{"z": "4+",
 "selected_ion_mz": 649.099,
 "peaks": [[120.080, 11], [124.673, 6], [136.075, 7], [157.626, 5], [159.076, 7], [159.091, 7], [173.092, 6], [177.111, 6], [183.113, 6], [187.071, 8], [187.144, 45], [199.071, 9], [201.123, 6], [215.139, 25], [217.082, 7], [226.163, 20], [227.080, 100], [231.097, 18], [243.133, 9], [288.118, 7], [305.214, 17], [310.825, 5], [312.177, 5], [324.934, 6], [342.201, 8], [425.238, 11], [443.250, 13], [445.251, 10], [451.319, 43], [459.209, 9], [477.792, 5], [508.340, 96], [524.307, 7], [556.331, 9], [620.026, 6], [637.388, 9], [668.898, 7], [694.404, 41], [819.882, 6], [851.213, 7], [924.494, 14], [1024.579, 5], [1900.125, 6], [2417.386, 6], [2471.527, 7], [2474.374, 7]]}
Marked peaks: 508.34 = y2, 187.14 = a2, 451.32 = y1, 694.40 = y4, 215.14 = b2, 226.16 = y1²⁺, 231.10 = int. TE, 305.21 = intact tag, 924.49 = y6, 443.25 = b4, 425.24 = b4-H2O, 459.21 = int. SELE, 199.07 = int. ES-H2O, 637.39 = y3, 243.13 = int. EL, 556.33 = b5, 187.07 = int. EG, 342.20 = int. LID, 288.12 = int. AES, 217.08 = int. ES, 159.08 = int. EG-CO, 201.12 = int. IS, 183.11 = int. IS-H2O
Sequence: TLIDLVAESGISELEVTEGEGK[TMTpro]
Est. probability: 90%
Other contenders: -
Mods: a TMTpro tag on K22
Chemical formula: C106[13C]7H190N24[15N]2O42
Monoisotopic mass: 2592.3706 Da
Bond coverage: 8 of 21
Precursor neutral mass: 2592.367 Da

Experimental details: Protease: trypsin. Instrument | Orbitrap Exploris 480. Fragment m/z values are singly charged equivalents where a charge could be assigned, and as recorded otherwise.